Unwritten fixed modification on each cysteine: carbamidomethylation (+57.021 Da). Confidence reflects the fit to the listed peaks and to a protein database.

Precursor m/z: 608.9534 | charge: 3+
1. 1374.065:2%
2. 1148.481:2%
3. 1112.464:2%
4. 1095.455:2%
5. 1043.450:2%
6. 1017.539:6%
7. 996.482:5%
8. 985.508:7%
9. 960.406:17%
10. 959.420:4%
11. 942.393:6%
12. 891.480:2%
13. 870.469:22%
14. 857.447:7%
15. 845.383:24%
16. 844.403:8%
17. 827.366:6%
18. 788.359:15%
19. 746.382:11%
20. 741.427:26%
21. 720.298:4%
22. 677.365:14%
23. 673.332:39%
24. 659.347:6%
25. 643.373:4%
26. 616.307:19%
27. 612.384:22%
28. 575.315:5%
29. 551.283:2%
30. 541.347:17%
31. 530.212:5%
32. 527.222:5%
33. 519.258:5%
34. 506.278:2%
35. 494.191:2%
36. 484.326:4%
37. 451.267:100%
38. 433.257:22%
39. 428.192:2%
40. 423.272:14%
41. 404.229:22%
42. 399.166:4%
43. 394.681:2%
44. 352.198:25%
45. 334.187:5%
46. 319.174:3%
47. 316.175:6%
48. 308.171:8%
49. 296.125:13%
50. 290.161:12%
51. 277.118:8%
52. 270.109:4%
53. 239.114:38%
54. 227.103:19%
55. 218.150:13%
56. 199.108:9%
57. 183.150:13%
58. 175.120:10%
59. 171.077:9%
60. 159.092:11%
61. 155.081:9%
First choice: HTIVPESTDGN(deam)GPDWAK [99%]
Modified residues: deamidation on N11 | Molecular formula: C79H117N21O29 | Backbone bonds with an ion: 13 of 16 | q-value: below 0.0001 | Neutral mass: 1823.838 Da | Order taken from the database: P5-E6, S7-T8, A16-K17
Annotated peaks: 155.081 [GP internal]; 159.092 [immonium W]; 199.108 [PE-28 internal]; 218.150 [y2]; 227.103 [PE internal]; 239.114 [b2]; 270.109 [N(deam)GP internal]; 334.187 [b3-18]; 352.198 [b3]; 394.681 [y7(2+)]; 399.166 [PDW internal]; 404.229 [y3]; 423.272 [a4]; 433.257 [b4-18]; 451.267 [b4]; 519.258 [y4]; 530.212 [PESTD internal]; 616.307 [y5]; 659.347 [b6-18]; 673.332 [y6]; 677.365 [b6]; 746.382 [b7-18]; 788.359 [y7]; 827.366 [y8-18]; 844.403 [y16(2+)]; 845.383 [y8]; 942.393 [y9-18]; 960.406 [y9]; 1043.450 [y10-18]; 1148.481 [y11]

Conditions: Taxonomy: Salmo salar. Sample details: material: blood plasma. For digestion, trypsin was used. Instrument | Q Exactive.